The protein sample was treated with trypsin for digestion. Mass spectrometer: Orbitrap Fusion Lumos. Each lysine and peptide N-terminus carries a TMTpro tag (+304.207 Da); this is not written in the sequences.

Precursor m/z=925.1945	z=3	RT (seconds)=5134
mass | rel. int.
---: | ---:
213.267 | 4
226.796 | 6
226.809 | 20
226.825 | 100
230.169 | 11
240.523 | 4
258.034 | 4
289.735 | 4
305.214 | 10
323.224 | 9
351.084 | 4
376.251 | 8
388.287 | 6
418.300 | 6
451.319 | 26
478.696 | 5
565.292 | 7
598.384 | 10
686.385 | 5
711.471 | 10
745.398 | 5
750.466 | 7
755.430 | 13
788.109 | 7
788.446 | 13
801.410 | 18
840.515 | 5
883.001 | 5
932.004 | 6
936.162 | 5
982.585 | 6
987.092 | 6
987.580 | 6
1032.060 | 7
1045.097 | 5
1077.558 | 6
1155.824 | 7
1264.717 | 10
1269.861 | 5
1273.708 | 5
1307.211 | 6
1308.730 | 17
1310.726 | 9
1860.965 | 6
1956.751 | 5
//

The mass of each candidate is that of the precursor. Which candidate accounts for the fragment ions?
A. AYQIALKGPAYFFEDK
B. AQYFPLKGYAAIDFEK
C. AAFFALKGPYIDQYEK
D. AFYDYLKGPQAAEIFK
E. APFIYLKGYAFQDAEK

The answer is AFYDYLKGPQAAEIFK, option D.

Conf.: 99%
Fragment annotation: tag ion = 305.214 | b1 = 376.251 | y1 = 451.319 | y2 = 598.384 | b3 = 686.385 | y3 = 711.471 | b7^2 = 755.430 | b4 = 801.410 | y4 = 840.515 | b11^2 = 932.004 | y6 = 982.585 | y12^2 = 987.092 | b13^2 = 1032.060 | b6 = 1077.558 | y9 = 1264.717